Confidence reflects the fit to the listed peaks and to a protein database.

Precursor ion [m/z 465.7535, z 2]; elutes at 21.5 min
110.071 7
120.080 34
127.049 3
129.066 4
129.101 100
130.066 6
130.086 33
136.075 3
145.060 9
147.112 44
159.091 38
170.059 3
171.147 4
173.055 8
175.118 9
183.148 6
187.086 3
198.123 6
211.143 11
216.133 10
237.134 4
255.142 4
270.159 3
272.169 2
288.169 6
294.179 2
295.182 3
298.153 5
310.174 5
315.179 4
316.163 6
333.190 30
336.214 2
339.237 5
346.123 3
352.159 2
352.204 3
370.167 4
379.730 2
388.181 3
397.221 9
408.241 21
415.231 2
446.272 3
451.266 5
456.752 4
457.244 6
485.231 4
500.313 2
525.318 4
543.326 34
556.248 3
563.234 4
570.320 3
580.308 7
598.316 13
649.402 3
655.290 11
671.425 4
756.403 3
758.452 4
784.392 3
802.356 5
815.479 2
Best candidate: DGSKPIWK
Chance of being right: 99%
Error: -5.0 ppm
Explained intensity: 75%
Bonds covered: 7 of 7
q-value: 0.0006
Protein: FMR1-interacting protein NUFIP2 (NUFIP2, Q7Z417)
Location: 274-281
Observed mass: 929.492 Da
Order not fixed by the main ion series: none
Annotation:
147.11	y1+
333.19	y2+
446.27	y3+
543.33	y4+
272.17	y4++
671.43	y5+
336.21	y5++
758.45	y6+
379.73	y6++
815.48	y7+
408.24	y7++
173.06	b2+
388.18	b4+
485.23	b5+
598.32	b6+
784.39	b7+
129.10	y1-H2O+
130.09	y1-NH3+
315.18	y2-H2O+
316.16	y2-NH3+
525.32	y4-H2O+
370.17	b4-H2O+
580.31	b6-H2O+
145.06	a2+
570.32	a6+
756.40	a7+
456.75	precursor-H2O++
457.24	precursor-NH3++
183.15	int(PI-CO)
198.12	int(SK-H2O)
211.14	int(PI)
216.13	int(SK)
339.24	int(KPI)
397.22	int(PIW)
159.09	imm W

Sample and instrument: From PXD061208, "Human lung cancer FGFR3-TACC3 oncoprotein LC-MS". Sample: Homo sapiens. Experimental condition: strain: A549; material: cell lysate immunoprecipitate; extract: anti-FLAG immunoprecipitation. The proteins had been digested by trypsin. Instrument: Orbitrap Exploris 480, HCD.